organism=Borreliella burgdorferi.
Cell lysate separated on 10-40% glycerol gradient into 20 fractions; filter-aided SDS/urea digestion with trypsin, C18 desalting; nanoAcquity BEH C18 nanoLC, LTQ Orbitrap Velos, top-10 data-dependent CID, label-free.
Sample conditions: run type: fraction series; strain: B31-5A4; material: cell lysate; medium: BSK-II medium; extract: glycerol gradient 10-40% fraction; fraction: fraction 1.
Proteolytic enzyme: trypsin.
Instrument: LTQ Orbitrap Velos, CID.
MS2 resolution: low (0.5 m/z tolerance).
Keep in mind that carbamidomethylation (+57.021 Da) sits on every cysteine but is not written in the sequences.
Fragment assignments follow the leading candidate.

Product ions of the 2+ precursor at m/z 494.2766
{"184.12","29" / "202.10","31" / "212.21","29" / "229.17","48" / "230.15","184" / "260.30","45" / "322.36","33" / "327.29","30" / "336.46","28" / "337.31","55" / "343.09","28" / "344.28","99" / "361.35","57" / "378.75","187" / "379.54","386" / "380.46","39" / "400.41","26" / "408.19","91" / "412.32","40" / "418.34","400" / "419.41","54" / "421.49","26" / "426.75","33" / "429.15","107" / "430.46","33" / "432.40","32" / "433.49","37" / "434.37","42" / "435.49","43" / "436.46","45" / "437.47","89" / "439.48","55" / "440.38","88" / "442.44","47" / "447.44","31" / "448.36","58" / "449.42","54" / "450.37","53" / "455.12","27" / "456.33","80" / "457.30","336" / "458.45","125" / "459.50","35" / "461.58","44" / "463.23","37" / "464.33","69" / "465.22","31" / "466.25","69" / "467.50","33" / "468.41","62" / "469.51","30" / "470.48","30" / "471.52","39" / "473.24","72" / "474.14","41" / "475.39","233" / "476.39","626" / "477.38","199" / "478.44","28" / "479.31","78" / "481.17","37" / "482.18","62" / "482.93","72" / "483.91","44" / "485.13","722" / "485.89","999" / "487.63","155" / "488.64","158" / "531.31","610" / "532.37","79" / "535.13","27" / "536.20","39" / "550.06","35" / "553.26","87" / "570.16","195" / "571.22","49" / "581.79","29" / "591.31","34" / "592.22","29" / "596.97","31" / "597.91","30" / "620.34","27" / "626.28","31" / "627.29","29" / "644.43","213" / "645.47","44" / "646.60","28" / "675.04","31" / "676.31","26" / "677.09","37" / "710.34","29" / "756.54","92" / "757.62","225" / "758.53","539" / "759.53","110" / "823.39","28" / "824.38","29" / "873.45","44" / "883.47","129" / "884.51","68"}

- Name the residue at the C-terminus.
  K, that is, lysine.

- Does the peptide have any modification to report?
  No modification to report.

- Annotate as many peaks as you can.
  a2 202.10
b2-H2O 212.21
b2 230.15
y2 260.30
b3 or y3-NH3 344.28
y3 361.35
y4 418.34
y4 isotope 419.41
y8^2+ 437.47
b4-NH3 440.38
b4 457.30
b4 isotope 458.45
precursor-H2O^2+ 485.13
y5 531.31
y5 isotope 532.37
b5-NH3 553.26
b5 570.16
b5 isotope 571.22
y6 644.43
y6 isotope 645.47
y7 758.53
y7 isotope 759.53

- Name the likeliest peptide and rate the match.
  NDNIIGTIK (confidence 0.99)

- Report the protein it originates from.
  Putative phosphotransferase enzyme IIB component BB_0367 (BB_0367, O51340), residues 54 to 62.

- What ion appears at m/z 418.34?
  Peak at m/z 418.34, assigned y4: the last 4 residues (GTIK), charge 1+.

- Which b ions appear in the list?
  b2, b4 and b5.